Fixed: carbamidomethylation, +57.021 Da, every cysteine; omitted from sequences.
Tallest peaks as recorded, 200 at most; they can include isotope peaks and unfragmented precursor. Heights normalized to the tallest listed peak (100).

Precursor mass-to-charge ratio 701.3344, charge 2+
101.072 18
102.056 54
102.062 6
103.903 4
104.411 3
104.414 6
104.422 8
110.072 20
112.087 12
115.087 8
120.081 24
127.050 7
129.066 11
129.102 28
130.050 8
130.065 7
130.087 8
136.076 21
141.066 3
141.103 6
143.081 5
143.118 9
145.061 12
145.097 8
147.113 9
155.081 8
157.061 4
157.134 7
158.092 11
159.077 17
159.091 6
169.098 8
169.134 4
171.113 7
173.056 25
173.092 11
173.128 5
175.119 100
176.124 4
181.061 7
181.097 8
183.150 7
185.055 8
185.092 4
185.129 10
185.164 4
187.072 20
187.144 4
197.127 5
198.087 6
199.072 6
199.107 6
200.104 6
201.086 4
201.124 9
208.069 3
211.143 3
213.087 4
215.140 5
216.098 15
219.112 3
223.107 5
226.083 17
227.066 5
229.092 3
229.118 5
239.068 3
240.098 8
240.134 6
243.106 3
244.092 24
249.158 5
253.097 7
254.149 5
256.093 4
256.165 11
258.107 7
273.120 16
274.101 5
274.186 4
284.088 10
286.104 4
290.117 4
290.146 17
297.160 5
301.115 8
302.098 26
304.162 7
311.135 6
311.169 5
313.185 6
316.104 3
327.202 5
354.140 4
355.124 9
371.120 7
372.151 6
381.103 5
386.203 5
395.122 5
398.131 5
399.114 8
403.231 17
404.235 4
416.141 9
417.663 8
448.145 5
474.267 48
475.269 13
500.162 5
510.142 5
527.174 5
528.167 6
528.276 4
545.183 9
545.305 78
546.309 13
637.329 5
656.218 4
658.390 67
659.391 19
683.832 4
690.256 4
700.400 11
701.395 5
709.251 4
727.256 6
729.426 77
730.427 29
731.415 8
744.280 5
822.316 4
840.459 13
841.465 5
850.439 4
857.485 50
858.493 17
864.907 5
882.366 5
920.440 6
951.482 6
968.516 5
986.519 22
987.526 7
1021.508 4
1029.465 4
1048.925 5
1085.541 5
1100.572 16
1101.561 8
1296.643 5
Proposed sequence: DGENEQALAAIDR
Match probability: 0.99
Calculated mass: 1400.6532 Da
Bonds covered: 11 of 12
Annotation:
101.072  Q immonium
102.056  E immonium
112.087  R-NH3 immonium
115.087  internal AA-CO
143.081  internal AA
145.061  a2+
157.134  internal AL-CO
158.092  y1-NH3+
159.077  internal GE-CO
173.056  b2+
175.119  y1+
176.124  y1+ isotope
185.129  internal AL
187.072  internal GE
200.104  internal QA
201.124  internal ID-CO
216.098  internal EN-CO
226.083  internal EN-H2O
229.118  internal ID
240.098  internal EQ-H2O
244.092  internal EN
256.165  internal ALA
258.107  internal EQ
273.120  y2-NH3+
274.101  a3+
284.088  b3-H2O+
290.146  y2+
301.115  internal GEN
302.098  b3+
313.185  internal QAL
327.202  internal ALAA
354.140  internal NEQ-H2O
372.151  internal NEQ
386.203  y3-NH3+
398.131  b4-H2O+
399.114  b4-NH3+
403.231  y3+
404.235  y3+ isotope
416.141  b4+
474.267  y4+
475.269  y4+ isotope
527.174  b5-H2O+
528.276  y5-NH3+
545.183  b5+
545.305  y5+
546.309  y5+ isotope
656.218  b6-NH3+
658.390  y6+
659.391  y6+ isotope
727.256  b7-NH3+
729.426  y7+
730.427  y7+ isotope
744.280  b7+
840.459  y8-NH3+
841.465  y8-NH3+ isotope
857.485  y8+
858.493  y8+ isotope
968.516  y9-H2O+
986.519  y9+
987.526  y9+ isotope
1100.572  y10+

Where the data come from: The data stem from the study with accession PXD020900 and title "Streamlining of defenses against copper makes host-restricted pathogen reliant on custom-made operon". Organism of origin: Bordetella bronchiseptica. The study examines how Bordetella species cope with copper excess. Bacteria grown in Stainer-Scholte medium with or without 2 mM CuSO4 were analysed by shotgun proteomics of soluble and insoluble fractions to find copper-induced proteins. Sample details: material: cells; medium: Stainer-Scholte medium. For digestion, trypsin was used. Instrument | Q Exactive.